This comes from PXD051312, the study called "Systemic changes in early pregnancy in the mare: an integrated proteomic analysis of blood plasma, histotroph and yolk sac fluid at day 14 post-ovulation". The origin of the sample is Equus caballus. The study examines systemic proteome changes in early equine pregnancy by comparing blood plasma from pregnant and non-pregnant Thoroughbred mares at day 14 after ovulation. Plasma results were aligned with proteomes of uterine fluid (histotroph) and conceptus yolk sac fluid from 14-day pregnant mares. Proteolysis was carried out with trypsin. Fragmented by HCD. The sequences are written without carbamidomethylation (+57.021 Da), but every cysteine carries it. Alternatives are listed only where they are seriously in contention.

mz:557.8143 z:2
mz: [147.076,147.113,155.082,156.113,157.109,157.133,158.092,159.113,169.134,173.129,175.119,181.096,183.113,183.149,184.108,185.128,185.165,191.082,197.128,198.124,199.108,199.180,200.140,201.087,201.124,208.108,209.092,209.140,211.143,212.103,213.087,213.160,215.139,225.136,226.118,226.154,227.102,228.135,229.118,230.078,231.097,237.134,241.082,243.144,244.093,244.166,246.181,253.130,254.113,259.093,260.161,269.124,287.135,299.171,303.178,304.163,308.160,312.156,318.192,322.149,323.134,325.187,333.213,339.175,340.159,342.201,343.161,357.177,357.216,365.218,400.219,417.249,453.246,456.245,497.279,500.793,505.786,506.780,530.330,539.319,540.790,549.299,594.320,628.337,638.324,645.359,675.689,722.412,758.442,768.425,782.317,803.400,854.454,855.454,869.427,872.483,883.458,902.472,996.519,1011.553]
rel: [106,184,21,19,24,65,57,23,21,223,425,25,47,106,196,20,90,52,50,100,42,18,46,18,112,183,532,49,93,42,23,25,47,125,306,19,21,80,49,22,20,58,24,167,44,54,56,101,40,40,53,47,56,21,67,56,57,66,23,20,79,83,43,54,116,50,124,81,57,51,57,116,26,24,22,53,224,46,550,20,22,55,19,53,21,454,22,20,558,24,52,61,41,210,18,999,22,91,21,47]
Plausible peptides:
  NKNIDILER, very high
Calculated monoisotopic mass: 1113.6142 Da
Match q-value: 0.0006
Neutral mass: 1113.614 Da
Specificity: one end was not made by the enzyme
Residues the ladder does not order: none
Labelled peaks:
* 157.109 = y1-H2O
* 158.092 = y1-NH3
* 175.119 = y1
* 200.140 = internal-NI-CO
* 201.124 = internal-ID-CO
* 225.136 = b2-H2O
* 226.118 = b2-NH3
* 228.135 = internal-NI
* 229.118 = internal-ID
* 243.144 = b2
* 287.135 = y2-NH3
* 304.163 = y2
* 339.175 = b3-H2O
* 340.159 = b3-NH3
* 342.201 = internal-IDI
* 343.161 = internal-NID
* 400.219 = y3-NH3
* 417.249 = y3
* 453.246 = b4-NH3
* 456.245 = internal-NIDI
* 500.793 = y8²⁺
* 530.330 = y4
* 549.299 = prec-NH3²⁺
* 628.337 = y5-NH3
* 645.359 = y5
* 758.442 = y6
* 855.454 = y7-NH3
* 872.483 = y7